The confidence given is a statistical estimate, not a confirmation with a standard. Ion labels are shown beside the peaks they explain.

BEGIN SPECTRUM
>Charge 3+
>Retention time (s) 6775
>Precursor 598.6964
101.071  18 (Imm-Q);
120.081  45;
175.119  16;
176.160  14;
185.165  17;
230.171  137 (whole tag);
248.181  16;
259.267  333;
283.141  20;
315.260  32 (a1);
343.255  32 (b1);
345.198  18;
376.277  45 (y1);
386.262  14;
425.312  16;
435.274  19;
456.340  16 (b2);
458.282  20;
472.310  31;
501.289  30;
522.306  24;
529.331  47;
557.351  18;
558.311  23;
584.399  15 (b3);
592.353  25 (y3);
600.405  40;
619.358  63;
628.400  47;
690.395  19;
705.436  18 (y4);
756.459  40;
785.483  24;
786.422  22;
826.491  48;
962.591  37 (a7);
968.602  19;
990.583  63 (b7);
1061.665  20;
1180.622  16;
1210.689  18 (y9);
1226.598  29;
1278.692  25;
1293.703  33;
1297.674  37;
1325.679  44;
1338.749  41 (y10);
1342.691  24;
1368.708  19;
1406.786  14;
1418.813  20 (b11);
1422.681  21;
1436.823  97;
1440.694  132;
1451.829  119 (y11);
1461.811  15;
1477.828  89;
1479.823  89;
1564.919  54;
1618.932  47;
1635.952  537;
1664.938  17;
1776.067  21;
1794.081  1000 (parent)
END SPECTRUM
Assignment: [TMT6plex]-ILQAAIEVISEK[TMT6plex], carrying a sodium ion in place of a proton (+21.982 Da) at an undetermined site
Match probability: 0.40
Alternatives: none in contention
Measured neutral mass: 1793.067 Da

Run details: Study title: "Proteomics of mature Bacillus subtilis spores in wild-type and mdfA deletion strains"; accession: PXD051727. The sample was prepared from Bacillus subtilis PY79. Proteins were proteolysed with trypsin. Tandem mass spectra were obtained on Orbitrap Fusion.